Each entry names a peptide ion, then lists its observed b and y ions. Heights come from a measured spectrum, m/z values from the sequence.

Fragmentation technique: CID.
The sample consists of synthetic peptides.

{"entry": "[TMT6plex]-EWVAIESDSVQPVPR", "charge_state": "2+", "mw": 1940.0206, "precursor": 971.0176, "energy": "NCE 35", "mass_to_charge": [359.213, 468.293, 545.292, 596.352, 613.822, 644.361, 649.341, 695.420, 698.875, 715.398, 782.452, 791.915, 828.482, 897.479, 957.524, 984.511, 1044.556, 1113.553, 1159.583, 1226.638, 1246.615, 1297.675, 1345.684, 1396.743, 1473.742, 1582.822, 1669.864, 1766.916], "abundance": [200, 120, 340, 60, 220, 350, 20, 60, 10, 490, 1000, 20, 330, 130, 200, 240, 50, 350, 610, 270, 60, 570, 50, 240, 170, 280, 90, 30], "ion": ["b1", "y4", "b2", "y5", "y11++", "b3", "y12++", "y6", "y13++", "b4", "y7", "y14++", "b5", "y8", "b6", "y9", "b7", "y10", "b8", "y11", "b9", "y12", "b10", "y13", "b11", "y14", "b13", "b14"]}

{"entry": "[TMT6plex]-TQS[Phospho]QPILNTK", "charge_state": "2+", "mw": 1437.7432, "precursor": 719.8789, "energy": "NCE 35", "mass_to_charge": [248.160, 362.203, 459.276, 475.287, 490.744, 554.774, 588.372, 626.275, 685.424, 851.386, 964.470, 980.481, 1077.554, 1108.540, 1191.597], "abundance": [20, 20, 220, 50, 110, 20, 70, 1000, 20, 70, 100, 200, 10, 30, 10], "ion": ["y2", "y3", "b2", "y4", "y8++", "y9++", "y5", "b3", "y6", "b5", "b6", "y8", "b7", "y9", "b8"]}

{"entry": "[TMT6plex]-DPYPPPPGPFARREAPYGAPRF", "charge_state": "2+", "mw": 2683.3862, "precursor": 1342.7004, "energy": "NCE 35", "mass_to_charge": [878.452, 1040.547, 1163.596, 1170.605, 1260.161, 1294.667, 1677.906], "abundance": [30, 30, 10, 1000, 160, 10, 20], "ion": ["y8", "y19++", "y10", "y21++", "b21++", "b10", "b13"]}

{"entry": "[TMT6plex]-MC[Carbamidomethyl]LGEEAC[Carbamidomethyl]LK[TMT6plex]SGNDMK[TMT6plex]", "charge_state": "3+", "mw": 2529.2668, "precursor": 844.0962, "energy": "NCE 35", "mass_to_charge": [361.211, 376.276, 507.316, 521.241, 619.352, 622.343, 634.325, 675.894, 691.347, 736.386, 755.910, 791.428, 793.408, 820.389, 825.924, 855.950, 869.441, 880.440, 897.951, 920.471, 949.432, 954.973, 1005.524, 1012.486, 1020.469, 1078.006, 1085.539, 1180.500, 1237.698, 1293.584, 1350.781, 1510.812], "abundance": [60, 170, 450, 110, 90, 40, 80, 50, 60, 70, 90, 270, 260, 140, 390, 50, 80, 190, 20, 30, 270, 60, 110, 1000, 70, 90, 210, 70, 40, 40, 10, 10], "ion": ["b1", "y1", "y2", "b2", "y7++", "y3", "b3", "y8++", "b4", "y4", "y9++", "y10++", "y5", "b5", "b10++", "y11++", "b11++", "y6", "b12++", "y12++", "b6", "b13++", "y14++", "b14++", "b7", "b15++", "y15++", "b8", "y7", "b9", "y8", "y9"]}

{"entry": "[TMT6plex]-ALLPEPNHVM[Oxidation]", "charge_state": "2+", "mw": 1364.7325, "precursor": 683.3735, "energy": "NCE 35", "mass_to_charge": [265.122, 301.207, 371.663, 402.181, 414.291, 516.224, 527.375, 551.316, 600.851, 613.276, 624.428, 753.471, 839.372, 850.524, 952.456, 964.567, 1065.540, 1101.625], "abundance": [40, 50, 10, 90, 140, 20, 400, 870, 1000, 320, 50, 600, 260, 20, 50, 260, 30, 90], "ion": ["y2", "b1", "y6++", "y3", "b2", "y4", "b3", "b8++", "b9++", "y5", "b4", "b5", "y7", "b6", "y8", "b7", "y9", "b8"]}

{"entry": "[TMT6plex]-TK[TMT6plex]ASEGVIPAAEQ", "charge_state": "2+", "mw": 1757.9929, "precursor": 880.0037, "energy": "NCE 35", "mass_to_charge": [347.156, 515.246, 516.808, 566.342, 622.884, 628.330, 671.411, 688.476, 706.929, 714.898, 742.448, 759.513, 784.420, 806.969, 846.545, 913.463, 975.588, 1032.609, 1131.677, 1244.761, 1412.851, 1483.888], "abundance": [20, 400, 50, 240, 550, 90, 50, 30, 210, 20, 190, 20, 70, 520, 50, 10, 60, 20, 230, 1000, 20, 30], "ion": ["y3", "y5", "b6++", "b7++", "b8++", "y6", "b9++", "b2", "b10++", "y12++", "b11++", "b3", "y8", "b12++", "b4", "y9", "b5", "b6", "b7", "b8", "b10", "b11"]}

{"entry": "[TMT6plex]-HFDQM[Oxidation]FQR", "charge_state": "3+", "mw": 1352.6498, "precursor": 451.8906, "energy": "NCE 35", "mass_to_charge": [184.118, 257.652, 299.144, 303.178, 315.166, 363.174, 367.229, 379.195, 420.687, 494.221, 514.298, 597.281, 629.324, 725.340, 757.383, 840.367], "abundance": [32, 48, 16, 32, 1000, 97, 452, 468, 145, 161, 97, 210, 210, 177, 32, 48], "ion": ["b1++", "b2++", "y4++", "y2", "b3++", "y5++", "b1", "b4++", "y6++", "y7++", "b2", "y4", "b3", "y5", "b4", "y6"]}

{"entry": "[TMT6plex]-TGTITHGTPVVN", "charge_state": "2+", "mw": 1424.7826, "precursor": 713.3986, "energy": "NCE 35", "mass_to_charge": [232.129, 412.717, 420.742, 428.250, 449.253, 489.287, 499.777, 529.298, 548.303, 586.320, 597.838, 602.371, 647.372, 703.419, 723.378, 824.426, 840.478, 897.499, 998.547], "abundance": [20, 20, 30, 140, 40, 20, 320, 20, 30, 10, 670, 70, 1000, 50, 10, 40, 120, 50, 420], "ion": ["y2", "y8++", "b6++", "y4", "b7++", "b3", "b8++", "y5", "b9++", "y6", "b10++", "b4", "b11++", "b5", "y7", "y8", "b6", "b7", "b8"]}

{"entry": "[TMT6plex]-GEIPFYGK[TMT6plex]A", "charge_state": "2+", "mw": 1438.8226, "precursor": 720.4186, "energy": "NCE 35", "mass_to_charge": [287.192, 416.234, 447.313, 456.263, 504.334, 529.318, 577.326, 626.371, 667.398, 675.895, 773.440, 814.466, 911.519, 936.503, 993.524, 1024.603, 1153.646], "abundance": [40, 550, 40, 20, 120, 570, 30, 40, 90, 360, 50, 50, 1000, 70, 20, 180, 10], "ion": ["b1", "b2", "y2", "y6++", "y3", "b3", "y8++", "b4", "y4", "b8++", "b5", "y5", "y6", "b6", "b7", "y7", "y8"]}

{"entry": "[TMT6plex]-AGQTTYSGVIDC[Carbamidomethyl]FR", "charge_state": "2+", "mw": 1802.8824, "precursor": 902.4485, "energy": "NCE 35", "mass_to_charge": [301.207, 322.187, 358.229, 433.713, 477.229, 482.218, 486.287, 558.761, 587.335, 597.245, 659.808, 688.383, 710.329, 809.397, 851.446, 866.419, 938.478, 953.451, 995.500, 1094.568, 1116.514, 1207.652, 1217.562, 1318.610, 1322.679, 1446.668, 1482.710, 1503.690, 1629.778], "abundance": [90, 20, 60, 20, 10, 1000, 190, 20, 120, 130, 10, 180, 140, 90, 310, 240, 200, 240, 200, 370, 210, 220, 240, 240, 1000, 50, 40, 210, 80], "ion": ["b1", "y2", "b2", "y7++", "y8++", "y3", "b3", "y9++", "b4", "y4", "y11++", "b5", "y5", "y6", "b6", "y7", "b7", "y8", "b8", "b9", "y9", "b10", "y10", "y11", "b11", "y12", "b12", "y13", "b13"]}

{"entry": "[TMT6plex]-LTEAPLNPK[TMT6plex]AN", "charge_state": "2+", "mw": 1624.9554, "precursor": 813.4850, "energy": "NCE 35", "mass_to_charge": [343.254, 386.729, 443.271, 444.302, 491.798, 527.316, 561.356, 573.345, 591.838, 642.361, 644.382, 658.409, 711.940, 741.434, 747.458, 772.451, 854.518, 885.536, 968.561, 982.588, 1053.625, 1065.614, 1182.668, 1283.716], "abundance": [180, 110, 10, 120, 50, 50, 60, 660, 40, 110, 750, 740, 750, 200, 1000, 290, 180, 50, 490, 730, 280, 20, 100, 250], "ion": ["b1", "y5++", "y6++", "b2", "y7++", "y8++", "y3", "b3", "y9++", "y10++", "b4", "y4", "b9++", "b5", "b10++", "y5", "b6", "y6", "b7", "y7", "y8", "b8", "y9", "y10"]}